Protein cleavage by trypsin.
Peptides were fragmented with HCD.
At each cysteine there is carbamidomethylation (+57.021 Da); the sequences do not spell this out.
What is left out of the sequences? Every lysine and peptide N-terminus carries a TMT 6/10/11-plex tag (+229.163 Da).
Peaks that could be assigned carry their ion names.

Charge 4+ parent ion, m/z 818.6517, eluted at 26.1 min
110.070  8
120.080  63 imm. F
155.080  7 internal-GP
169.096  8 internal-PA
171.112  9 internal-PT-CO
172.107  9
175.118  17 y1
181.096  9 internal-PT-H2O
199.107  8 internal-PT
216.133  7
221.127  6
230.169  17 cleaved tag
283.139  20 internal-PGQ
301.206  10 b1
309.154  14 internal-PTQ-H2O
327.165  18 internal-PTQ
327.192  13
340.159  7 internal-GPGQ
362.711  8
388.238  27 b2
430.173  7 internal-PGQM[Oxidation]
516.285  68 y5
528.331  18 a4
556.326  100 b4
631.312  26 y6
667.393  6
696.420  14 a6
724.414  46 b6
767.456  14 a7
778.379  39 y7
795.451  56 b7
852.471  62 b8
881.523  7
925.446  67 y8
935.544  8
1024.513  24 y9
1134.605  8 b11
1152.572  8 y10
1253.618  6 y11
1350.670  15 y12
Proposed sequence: ASPAPAAGPGQM[Oxidation]SFTFASPTQVFFDGANVR (confidence 0.60) or ASPAPAAGP[Oxidation]GQMSFTFASPTQVFFDGANVR (confidence 0.35)
The doubt is over which residue is modified.
Neutral mass: 3270.578 Da